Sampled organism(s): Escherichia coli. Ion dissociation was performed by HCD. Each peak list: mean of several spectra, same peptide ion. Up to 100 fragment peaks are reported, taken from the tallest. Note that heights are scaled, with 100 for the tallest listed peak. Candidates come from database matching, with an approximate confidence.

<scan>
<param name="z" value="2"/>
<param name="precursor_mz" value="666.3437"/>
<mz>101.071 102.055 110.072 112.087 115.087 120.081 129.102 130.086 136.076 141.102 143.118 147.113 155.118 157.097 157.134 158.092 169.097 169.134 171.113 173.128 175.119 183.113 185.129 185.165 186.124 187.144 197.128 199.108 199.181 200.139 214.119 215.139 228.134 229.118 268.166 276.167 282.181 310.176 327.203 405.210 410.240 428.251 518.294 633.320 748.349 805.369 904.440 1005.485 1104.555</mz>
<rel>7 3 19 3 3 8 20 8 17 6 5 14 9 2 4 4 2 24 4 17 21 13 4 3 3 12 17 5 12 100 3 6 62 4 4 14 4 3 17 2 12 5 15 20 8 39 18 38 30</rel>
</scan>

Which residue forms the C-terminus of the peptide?
Arginine (R)

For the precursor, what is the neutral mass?
1330.673 Da, which is the difference m/z − 1.00728 multiplied by 2.

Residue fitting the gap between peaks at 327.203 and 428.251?
The difference is 101.048, which corresponds to threonine (T), residue mass 101.048.

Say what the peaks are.
200.14 (a2), 228.13 (b2), 805.37 (y7), 1005.49 (y9), 1104.56 (y10), 175.12 (y1), 633.32 (y5), 129.10 (internal VG-CO), 904.44 (y8), 327.20 (b3), 518.29 (y4), 276.17 (y2), 410.24 (b4-H2O), 748.35 (y6), 428.25 (b4), 158.09 (y1-NH3), 229.12 (internal DI), 310.18 (b3-NH3), 112.09 (Imm-R-NH3), 102.06 (Imm-E), 405.21 (y3), 157.10 (internal VG)

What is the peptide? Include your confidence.
1. NIVTVGN(deam)DIETR (99%)

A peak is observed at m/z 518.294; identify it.
The ion observed at m/z 518.294 is y4. It represents the last 4 residues (IETR), charge 1+.

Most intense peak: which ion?
The annotation at m/z 200.139 is a2, which stands for the first 2 residues (NI), charge 1+, minus CO.